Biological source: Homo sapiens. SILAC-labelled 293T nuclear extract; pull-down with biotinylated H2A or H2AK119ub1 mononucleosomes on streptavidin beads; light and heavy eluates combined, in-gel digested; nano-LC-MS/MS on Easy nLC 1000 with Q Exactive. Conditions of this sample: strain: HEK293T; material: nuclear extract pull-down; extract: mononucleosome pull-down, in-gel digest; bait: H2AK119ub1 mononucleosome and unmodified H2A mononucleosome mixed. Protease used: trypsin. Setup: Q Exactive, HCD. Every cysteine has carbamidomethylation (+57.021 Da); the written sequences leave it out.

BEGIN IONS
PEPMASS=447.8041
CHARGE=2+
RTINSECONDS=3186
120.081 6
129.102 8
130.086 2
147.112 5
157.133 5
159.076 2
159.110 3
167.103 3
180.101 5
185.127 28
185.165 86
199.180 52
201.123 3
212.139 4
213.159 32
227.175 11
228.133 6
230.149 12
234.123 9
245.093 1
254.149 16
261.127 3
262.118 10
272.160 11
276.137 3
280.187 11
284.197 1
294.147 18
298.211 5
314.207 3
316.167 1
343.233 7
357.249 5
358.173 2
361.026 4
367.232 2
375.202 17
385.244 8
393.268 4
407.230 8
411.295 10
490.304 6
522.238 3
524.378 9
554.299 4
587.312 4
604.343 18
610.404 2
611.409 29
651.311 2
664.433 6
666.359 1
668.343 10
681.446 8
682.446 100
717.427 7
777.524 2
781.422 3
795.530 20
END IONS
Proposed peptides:
#1 VLASLIIR(+10) - 99%
Monoisotopic mass: 893.5938 Da | Mass error: -0.1 ppm | Share of listed intensity explained: 65% | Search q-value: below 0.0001 | Protein: DNA repair protein RAD50 (RAD50, Q92878) | Location: 1207-1214 | Organism: Homo sapiens | Observed mass: 893.594 Da | Residues whose order the peaks leave open: none
Fragment ions: 159.076 = AS internal, 185.127 = y1, 185.165 = a2, 199.180 = LI-CO internal, 201.123 = SL internal, 213.159 = b2, 227.175 = LI internal, 254.149 = LAS-H2O internal, 272.160 = LAS internal, 284.197 = b3, 298.211 = y2, 314.207 = SLI internal, 385.244 = LASL internal, 411.295 = y3, 524.378 = y4, 611.409 = y5, 664.433 = y6-H2O, 682.446 = y6, 777.524 = y7-H2O, 795.530 = y7